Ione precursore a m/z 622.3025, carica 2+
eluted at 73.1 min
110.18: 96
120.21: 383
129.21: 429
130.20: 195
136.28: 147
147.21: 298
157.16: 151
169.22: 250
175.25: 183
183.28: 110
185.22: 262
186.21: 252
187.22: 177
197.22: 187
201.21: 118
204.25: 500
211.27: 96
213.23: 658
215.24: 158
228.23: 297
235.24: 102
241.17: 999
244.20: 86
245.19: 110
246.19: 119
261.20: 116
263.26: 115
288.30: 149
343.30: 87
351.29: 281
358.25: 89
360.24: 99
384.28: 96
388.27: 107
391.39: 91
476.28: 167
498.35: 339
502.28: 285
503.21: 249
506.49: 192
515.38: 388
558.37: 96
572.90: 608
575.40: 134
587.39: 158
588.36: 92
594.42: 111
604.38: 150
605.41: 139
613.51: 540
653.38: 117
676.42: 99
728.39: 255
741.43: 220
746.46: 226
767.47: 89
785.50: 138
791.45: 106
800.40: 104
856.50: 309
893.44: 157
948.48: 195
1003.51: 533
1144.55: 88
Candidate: none found
Observed mass: 1242.590 Da

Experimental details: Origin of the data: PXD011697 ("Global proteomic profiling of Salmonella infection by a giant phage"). The study asks whether mass spectrometry can characterise the proteome of the giant Salmonella phage SPN3US during liquid infection of Salmonella Typhimurium. Cultures were infected with phage or mock-infected with buffer and sampled at several time points after infection. Whole-cell proteins were separated by SDS-PAGE and each lane was cut into slices for LC-MS/MS. Enzymatic digestion was performed using trypsin. Instrument = Orbitrap Fusion Lumos. Expect fragment mass errors of up to 0.5 m/z.